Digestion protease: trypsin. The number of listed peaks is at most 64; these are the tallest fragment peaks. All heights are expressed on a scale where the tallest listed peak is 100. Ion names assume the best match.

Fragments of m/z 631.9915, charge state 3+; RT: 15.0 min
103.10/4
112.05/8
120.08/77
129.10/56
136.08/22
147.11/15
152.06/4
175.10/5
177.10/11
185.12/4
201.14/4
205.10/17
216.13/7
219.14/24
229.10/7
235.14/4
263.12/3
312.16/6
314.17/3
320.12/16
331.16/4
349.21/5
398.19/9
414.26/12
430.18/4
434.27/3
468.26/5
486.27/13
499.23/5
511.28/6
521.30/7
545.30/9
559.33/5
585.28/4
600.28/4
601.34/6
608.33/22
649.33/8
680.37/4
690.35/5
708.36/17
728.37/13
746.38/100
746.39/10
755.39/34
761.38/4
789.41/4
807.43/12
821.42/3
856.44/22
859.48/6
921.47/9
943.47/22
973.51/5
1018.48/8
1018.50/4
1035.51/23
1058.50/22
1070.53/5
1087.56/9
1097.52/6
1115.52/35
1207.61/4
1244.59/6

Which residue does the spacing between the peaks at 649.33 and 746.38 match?
For a gap of 97.05, the match is proline (P), with residue mass 97.05.

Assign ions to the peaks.
129.10 [y1-H2O], 136.08 [Y immonium], 331.16 [b3], 349.21 [y3], 398.19 [internal-PYH], 468.26 [y4-H2O], 486.27 [y4], 499.23 [internal-PYHT], 545.30 [b5], 600.28 [internal-PYHTT], 649.33 [y5], 680.37 [a6], 690.35 [b6-H2O], 708.36 [b6], 728.37 [y6-H2O], 746.38 [y6], 789.41 [b7-H2O], 807.43 [b7], 859.48 [y7], 921.47 [b8], 973.51 [y8], 1018.48 [b9-NH3], 1035.51 [b9], 1070.53 [y9-NH3], 1087.56 [y9]

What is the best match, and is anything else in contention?
SKDTLYVNNIPYHTTK
Conf.: 90%
Apparently also in the isolation window: FGDSTFSSSTVK, charge 2, m/z 631.80; its peaks: 205.10 [b2], 320.12 [b3], 521.30 [y5], 608.33 [y6], 755.39 [y7], 856.44 [y8], 943.47 [y9], 1058.50 [y10], 1115.52 [y11]